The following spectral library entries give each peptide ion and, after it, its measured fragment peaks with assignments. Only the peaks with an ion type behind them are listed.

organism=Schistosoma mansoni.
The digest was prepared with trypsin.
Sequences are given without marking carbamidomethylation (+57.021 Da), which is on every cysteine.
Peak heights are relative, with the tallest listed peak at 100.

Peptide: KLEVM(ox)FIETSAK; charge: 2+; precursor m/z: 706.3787
BEGIN PEAKS
101.108 | 8% [a1+]
102.055 | 8% [E immonium]
120.081 | 32% [F immonium]
129.102 | 100% [y1-H2O+]
130.086 | 19% [y1-NH3+]
147.113 | 31% [y1+]
200.139 | 6% [y2-H2O+]
201.123 | 14% [y2-NH3+]
218.149 | 14% [y2+]
224.176 | 5% [b2-H2O+]
242.186 | 7% [b2+]
305.181 | 11% [y3+]
353.218 | 7% [b3-H2O+]
371.229 | 6% [b3+]
406.230 | 18% [y4+]
535.271 | 12% [y5+]
648.359 | 8% [y6+]
764.403 | 5% [b6+]
795.428 | 12% [y7+]
878.463 | 17% [y8-CH4SO+]
977.533 | 11% [y9-CH4SO+]
1106.570 | 19% [y10-CH4SO+]
1170.568 | 5% [y10+]
1219.656 | 8% [y11-CH4SO+]
END PEAKS
Chance of being right: 99%

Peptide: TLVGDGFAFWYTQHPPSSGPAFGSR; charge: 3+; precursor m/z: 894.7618
BEGIN PEAKS
187.144 | 32% [a2+]
197.128 | 2% [b2-H2O+]
215.139 | 18% [b2+]
334.153 | 2% [int FW]
497.233 | 3% [int PSSGPA]
634.332 | 2% [y6+]
778.385 | 2% [y8+]
865.412 | 4% [y9+]
944.438 | 2% [b17-NH3++]
962.467 | 19% [y10+]
1042.501 | 5% [y11-NH3+]
1059.520 | 100% [y11+]
1196.583 | 18% [y12+]
1307.612 | 2% [y13-NH3+]
1324.635 | 5% [y13+]
1425.685 | 12% [y14+]
1588.752 | 10% [y15+]
1774.828 | 7% [y16+]
1921.885 | 5% [y17+]
2197.001 | 3% [y20+]
END PEAKS
Chance of being right: 99%

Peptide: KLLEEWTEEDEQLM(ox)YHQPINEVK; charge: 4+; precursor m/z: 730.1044
BEGIN PEAKS
246.181 | 23% [y2+]
372.180 | 11% [int LEE]
454.228 | 20% [int PINE]
489.269 | 22% [y4+]
613.361 | 24% [b5+]
699.404 | 100% [y6+]
771.438 | 13% [a6+]
799.442 | 26% [b6+]
809.444 | 16% [y7-H2O+]
810.441 | 30% [y7-NH3+]
827.469 | 12% [y7+]
848.408 | 15% [b20+++]
882.470 | 27% [b7-H2O+]
900.487 | 17% [b7+]
936.446 | 12% [y15-NH3++]
964.523 | 33% [y8+]
1029.525 | 14% [b8+]
1127.590 | 27% [y9+]
1210.621 | 13% [y10-CH4SO+]
1274.624 | 48% [y10+]
1387.697 | 39% [y11+]
END PEAKS
Chance of being right: 99%